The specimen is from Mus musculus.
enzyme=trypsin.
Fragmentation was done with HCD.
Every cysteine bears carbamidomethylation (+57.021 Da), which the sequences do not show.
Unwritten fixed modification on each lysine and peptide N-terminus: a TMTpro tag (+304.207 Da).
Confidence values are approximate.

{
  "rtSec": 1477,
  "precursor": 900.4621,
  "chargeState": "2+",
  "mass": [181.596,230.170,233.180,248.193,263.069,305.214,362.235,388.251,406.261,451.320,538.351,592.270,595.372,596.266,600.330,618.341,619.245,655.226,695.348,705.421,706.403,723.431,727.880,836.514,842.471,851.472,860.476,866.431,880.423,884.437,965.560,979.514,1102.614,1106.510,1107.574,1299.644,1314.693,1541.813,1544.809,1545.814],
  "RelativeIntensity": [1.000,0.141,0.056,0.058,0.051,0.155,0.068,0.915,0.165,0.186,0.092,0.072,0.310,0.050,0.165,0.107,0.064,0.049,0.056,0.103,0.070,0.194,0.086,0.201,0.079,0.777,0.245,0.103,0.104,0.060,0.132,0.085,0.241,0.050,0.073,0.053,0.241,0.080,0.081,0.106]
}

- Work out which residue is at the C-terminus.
  Lysine, written K.

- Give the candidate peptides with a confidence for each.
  {"T[Phospho]PDHEIQGSK": "99%"}

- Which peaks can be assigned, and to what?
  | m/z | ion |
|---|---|
| 305.214 | tag ion |
| 451.320 | y1 |
| 538.351 | y2 |
| 592.270 | internal PDHEI |
| 595.372 | y3 |
| 600.330 | b3-H3PO4 |
| 705.421 | y4-H2O |
| 706.403 | y4-NH3 |
| 723.431 | y4 |
| 836.514 | y5 |
| 851.472 | p-H3PO4 2+ |
| 866.431 | b5-H3PO4 |
| 965.560 | y6 |
| 979.514 | b6-H3PO4 |
| 1102.614 | y7 |
| 1107.574 | b7-H3PO4 |
| 1314.693 | y9 |

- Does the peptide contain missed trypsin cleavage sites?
  No site was missed.

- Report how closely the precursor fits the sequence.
  m/z (calc) = 900.4629; error = -0.8 ppm.

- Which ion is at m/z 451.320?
  The peak at m/z 451.320 belongs to y1, i.e. the last residue (K), charge 1+.

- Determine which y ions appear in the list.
  y1, y2, y3, y4, y5, y6, y7 and y9.